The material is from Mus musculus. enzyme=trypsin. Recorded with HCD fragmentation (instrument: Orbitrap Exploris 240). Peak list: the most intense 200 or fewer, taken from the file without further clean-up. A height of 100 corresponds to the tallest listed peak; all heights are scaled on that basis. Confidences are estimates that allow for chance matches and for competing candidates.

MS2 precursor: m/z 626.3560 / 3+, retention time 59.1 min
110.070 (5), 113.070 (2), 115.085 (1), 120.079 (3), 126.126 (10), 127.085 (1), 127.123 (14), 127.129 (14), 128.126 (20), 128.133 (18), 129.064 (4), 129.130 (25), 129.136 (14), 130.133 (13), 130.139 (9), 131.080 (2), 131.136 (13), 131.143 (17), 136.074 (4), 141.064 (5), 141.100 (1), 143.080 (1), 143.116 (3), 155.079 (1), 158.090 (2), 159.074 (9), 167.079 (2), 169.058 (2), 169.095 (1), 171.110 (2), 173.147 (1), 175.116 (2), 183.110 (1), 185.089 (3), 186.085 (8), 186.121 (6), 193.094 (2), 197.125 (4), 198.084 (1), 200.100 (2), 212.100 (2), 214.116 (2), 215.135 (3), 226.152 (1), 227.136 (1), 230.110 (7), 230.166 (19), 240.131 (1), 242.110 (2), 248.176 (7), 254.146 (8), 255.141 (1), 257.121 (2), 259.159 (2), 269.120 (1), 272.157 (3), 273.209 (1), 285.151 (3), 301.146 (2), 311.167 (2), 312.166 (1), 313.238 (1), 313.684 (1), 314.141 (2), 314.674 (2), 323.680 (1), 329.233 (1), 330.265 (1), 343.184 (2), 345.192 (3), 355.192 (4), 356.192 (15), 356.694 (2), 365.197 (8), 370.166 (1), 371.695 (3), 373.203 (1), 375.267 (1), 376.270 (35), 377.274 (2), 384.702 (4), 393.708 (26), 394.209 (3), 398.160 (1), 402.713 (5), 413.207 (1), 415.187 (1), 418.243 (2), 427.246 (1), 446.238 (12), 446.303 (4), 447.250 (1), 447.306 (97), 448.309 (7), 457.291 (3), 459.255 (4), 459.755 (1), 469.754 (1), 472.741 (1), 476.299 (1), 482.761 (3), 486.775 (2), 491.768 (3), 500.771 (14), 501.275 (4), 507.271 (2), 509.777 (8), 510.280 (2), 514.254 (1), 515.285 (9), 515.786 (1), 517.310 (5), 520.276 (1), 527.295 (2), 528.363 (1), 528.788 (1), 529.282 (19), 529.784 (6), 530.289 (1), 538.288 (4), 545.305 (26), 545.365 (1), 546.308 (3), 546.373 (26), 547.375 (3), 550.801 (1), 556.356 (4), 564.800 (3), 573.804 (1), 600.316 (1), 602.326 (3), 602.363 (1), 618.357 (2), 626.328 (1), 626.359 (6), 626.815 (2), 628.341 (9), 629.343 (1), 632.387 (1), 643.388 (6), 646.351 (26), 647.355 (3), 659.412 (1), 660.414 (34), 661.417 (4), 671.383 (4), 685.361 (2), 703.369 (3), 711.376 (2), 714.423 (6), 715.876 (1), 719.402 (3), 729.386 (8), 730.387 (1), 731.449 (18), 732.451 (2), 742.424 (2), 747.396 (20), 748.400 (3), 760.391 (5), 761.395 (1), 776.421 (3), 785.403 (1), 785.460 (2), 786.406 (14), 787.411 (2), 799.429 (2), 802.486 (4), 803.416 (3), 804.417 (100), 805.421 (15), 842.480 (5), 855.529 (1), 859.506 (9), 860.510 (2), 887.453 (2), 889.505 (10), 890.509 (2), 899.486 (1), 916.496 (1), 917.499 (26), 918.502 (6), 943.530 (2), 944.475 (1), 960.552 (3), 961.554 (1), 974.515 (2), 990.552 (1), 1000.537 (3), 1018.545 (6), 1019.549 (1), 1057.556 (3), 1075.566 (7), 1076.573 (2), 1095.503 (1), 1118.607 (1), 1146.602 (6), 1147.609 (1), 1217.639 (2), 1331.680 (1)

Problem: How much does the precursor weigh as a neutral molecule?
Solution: 1876.046 Da, where the mass equals 3 times (m/z − 1.00728).

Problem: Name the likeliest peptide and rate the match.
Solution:
  [TMT6plex]-DTVTTGLTGAANVAK[TMT6plex] - 99%

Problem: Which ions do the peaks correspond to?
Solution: y1 = 376.270, y2 = 447.306, y3 = 546.373, y4 = 660.414, y5 = 731.449, y6 = 802.486, y7 = 859.506, y8 = 960.552, b1 = 345.192, b2 = 446.238, b3 = 545.305, b4 = 646.351, b5 = 747.396, b6 = 804.417, b7 = 917.499, b8 = 1018.545, b9 = 1075.566, b10 = 1146.602, b11 = 1217.639, b12 = 1331.680, y3-H2O = 528.363, y4-NH3 = 643.388, y5-NH3 = 714.423, y6-NH3 = 785.460, y7-NH3 = 842.480, y8-NH3 = 943.530, b3-H2O = 527.295, b4-H2O = 628.341, b5-H2O = 729.386, b6-H2O = 786.406, b7-H2O = 899.486, b8-H2O = 1000.537, b9-H2O = 1057.556, a2 = 418.243, a3 = 517.310, a4 = 618.357, a5 = 719.402, a6 = 776.421, a7 = 889.505, a8 = 990.552, a10 = 1118.607, internal-AA-CO = 115.085, internal-GA = 129.064, internal-TG-CO = 131.080, internal-TG-H2O = 141.064, internal-AA = 143.080, internal-GL-CO = 143.116, internal-AN-CO = 158.090, internal-TG = 159.074, internal-GL = 171.110, internal-AN = 186.085, internal-NV-CO = 186.121, internal-LT-H2O = 197.125, internal-GAA = 200.100, internal-TGA-H2O = 212.100, internal-NV = 214.116, internal-LT = 215.135, internal-TGA = 230.110, internal-TGL-H2O = 254.146, internal-AAN = 257.121, internal-TGL = 272.157, internal-ANV = 285.151, internal-TGAA = 301.146, internal-GAAN = 314.141, internal-TTGL = 373.203, intact tag = 230.166, reporter = 126.126, reporter = 127.123, reporter = 127.129, reporter = 128.126, reporter = 128.133, reporter = 129.130, reporter = 129.136, reporter = 130.133, reporter = 130.139, reporter = 131.136, reporter = 131.143, y1 13C = 377.274, y2 13C = 448.309, b3 13C = 546.308, y3 13C = 547.375, b4-H2O 13C = 629.343, b4 13C = 647.355, y4 13C = 661.417, b5-H2O 13C = 730.387, y5 13C = 732.451, b5 13C = 748.400, b6-H2O 13C = 787.411, b6 13C = 805.421, y7 13C = 860.510, a7 13C = 890.509, b7 13C = 918.502, y8 13C = 961.554, b8 13C = 1019.549, b9 13C = 1076.573, b10 13C = 1147.609

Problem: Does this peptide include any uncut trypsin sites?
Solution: None present.

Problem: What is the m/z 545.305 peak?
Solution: m/z: 545.305 | Ion: b3 | Description: the first 3 residues (DTV), charge 1+

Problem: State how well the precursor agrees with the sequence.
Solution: From the calculated m/z, 626.3630, an error of -11.2 ppm follows.

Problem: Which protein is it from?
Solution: Perilipin-4 (Plin4, O88492), residues 957 to 971.